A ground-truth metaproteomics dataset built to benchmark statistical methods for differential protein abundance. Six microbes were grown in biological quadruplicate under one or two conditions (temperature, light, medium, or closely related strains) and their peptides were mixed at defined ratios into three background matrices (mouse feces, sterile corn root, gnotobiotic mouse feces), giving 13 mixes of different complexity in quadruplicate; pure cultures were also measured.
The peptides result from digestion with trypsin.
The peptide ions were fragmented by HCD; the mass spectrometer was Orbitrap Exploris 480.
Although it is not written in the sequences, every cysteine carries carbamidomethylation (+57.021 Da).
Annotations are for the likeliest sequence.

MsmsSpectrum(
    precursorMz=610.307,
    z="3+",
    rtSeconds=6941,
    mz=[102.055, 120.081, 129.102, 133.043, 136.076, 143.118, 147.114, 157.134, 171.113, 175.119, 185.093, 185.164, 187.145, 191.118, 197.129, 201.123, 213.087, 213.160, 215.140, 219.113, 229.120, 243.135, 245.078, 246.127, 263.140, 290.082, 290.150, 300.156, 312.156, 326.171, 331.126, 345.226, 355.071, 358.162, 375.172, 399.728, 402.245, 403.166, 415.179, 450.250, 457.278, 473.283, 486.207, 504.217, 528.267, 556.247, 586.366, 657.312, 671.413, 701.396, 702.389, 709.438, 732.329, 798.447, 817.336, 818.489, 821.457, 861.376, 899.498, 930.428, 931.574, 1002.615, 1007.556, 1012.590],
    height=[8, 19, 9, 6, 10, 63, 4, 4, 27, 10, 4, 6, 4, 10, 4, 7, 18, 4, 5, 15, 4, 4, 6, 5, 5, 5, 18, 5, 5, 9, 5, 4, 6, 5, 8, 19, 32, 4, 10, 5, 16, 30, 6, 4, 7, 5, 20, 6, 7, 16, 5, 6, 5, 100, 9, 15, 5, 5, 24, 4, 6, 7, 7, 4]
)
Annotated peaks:
175.119 y1 +R
345.226 y3 +VA
402.245 y4 +G
473.283 y5 +A
586.366 y6 +L
701.396 y7 +D
798.447 y8 +P
399.728 y8²⁺
899.498 y9 +T
450.250 y9²⁺
1012.590 y10 +I
171.113 b2 +GI
300.156 b3 +E
415.179 b4 +D
528.267 b5 +I
657.312 b6 +E
817.336 b7 +C
930.428 b8 +I
143.118 a2
185.093 int PD-CO
187.145 int IT-CO
197.129 int IT-H2O
201.123 int DI-CO
213.087 int PD
215.140 int IT
229.120 int DI
243.135 int IE
245.078 int ED
290.082 int EC
326.171 int PDL
358.162 int IED
375.172 int CIT
403.166 int IEC
504.217 int ECIT
102.055 immonium E
133.043 immonium C(cam)
Proposed peptide: GIEDIECITPDLAGVAR
How sure: high
Modifications: only the fixed ones; Chemical formula: C77H129N21O28S; Matched intensity: 69%; Cleavages seen: 14 of 16; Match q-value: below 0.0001; Stretches of unproven order: G1-I2, V15-A16